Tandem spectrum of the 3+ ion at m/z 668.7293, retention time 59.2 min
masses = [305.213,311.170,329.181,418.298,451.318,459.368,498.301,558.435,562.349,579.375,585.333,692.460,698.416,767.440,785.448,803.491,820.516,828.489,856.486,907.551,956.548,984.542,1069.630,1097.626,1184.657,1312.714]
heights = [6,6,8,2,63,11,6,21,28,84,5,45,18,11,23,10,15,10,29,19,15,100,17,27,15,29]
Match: IRIDSLSAQLSQLQK[+304.2071]
Confidence: very strong, 99%
Also possible: none
Mods: a TMTpro tag on K15
Calculated monoisotopic mass: 2003.1700 Da
Explained intensity: 95%
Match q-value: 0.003
Source protein: Prelamin-A/C (LMNA, P02545)
Order taken from the database: I1-D4
Ions assigned: cleaved tag = 305.213; int(QLS-18) = 311.170; int(QLS) = 329.181; y1 = 451.318; b4 = 498.301; y2-17 = 562.349; y2 = 579.375; b5 = 585.333; y3 = 692.460; b6 = 698.416; b7-18 = 767.440; b7 = 785.448; y4-17 = 803.491; y4 = 820.516; a8 = 828.489; b8 = 856.486; y5 = 907.551; a9 = 956.548; b9 = 984.542; a10 = 1069.630; b10 = 1097.626; b11 = 1184.657; b12 = 1312.714

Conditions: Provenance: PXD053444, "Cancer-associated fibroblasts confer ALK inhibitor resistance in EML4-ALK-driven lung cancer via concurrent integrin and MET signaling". The origin of the sample is Homo sapiens. The study asks how cancer-associated fibroblasts make EML4-ALK-driven non-small cell lung cancer cells resistant to ALK kinase inhibitors. Cell-type-specific labelling with amino acid precursors (CTAP) was combined with TMTpro 16-plex expression proteomics to compare cancer cells in monoculture and in coculture with fibroblasts, treated with vehicle (DMSO) or an ALK inhibitor, with 4 replicates each. All runs here are high-pH fractions of one multiplexed pool. Sample details: run type: fraction series; extract: whole proteome (no phospho-enrichment); tmt channels: vehicle (DMSO) or ALK inhibitor (AL1), monoculture or coculture with fibroblasts, 4 replicates each; fraction: 20. The proteins underwent trypsin digestion. The mass spectrometer used for acquisition was Q Exactive.